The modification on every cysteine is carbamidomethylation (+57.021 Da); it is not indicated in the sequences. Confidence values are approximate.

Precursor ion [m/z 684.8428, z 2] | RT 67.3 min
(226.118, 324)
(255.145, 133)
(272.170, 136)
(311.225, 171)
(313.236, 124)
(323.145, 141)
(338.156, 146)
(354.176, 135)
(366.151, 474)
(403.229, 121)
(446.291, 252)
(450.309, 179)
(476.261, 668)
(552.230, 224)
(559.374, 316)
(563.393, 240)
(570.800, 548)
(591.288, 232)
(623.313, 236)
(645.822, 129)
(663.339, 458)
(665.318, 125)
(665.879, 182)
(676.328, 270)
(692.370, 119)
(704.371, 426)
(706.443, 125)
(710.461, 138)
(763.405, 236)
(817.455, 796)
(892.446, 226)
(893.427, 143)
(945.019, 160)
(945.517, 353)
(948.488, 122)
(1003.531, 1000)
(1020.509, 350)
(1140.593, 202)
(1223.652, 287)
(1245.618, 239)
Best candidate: (+43.01)-GQHWLLDGFPR
Certainty: confident, 99%
PTMs: carbamylation on the N-terminus | Molecular formula: C63H89N19O16 | Precursor mass error: -1.8 ppm | Matched intensity: 51% | Residues the ladder does not order: G1-Q2, G8-F9, P10-R11
Labelled peaks:
* 255.15 = y2-NH3
* 272.17 = y2
* 338.16 = a3
* 366.15 = b3
* 476.26 = y4
* 552.23 = b4
* 570.80 = y9^2
* 591.29 = y5
* 665.32 = b5
* 676.33 = p-NH3^2
* 704.37 = y6
* 817.46 = y7
* 893.43 = b7
* 1003.53 = y8
* 1140.59 = y9

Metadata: The sample was sourced from Homo sapiens. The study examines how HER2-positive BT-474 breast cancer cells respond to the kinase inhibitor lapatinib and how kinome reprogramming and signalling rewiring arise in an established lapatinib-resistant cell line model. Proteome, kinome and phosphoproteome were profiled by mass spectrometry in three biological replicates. Conditions of this sample: strain: BT-474; material: cultured breast cancer cells; extract: full proteome, hydrophilic strong anion exchange fractionation; fraction: 11. The proteins underwent trypsin digestion. MS2 fragmentation method: HCD.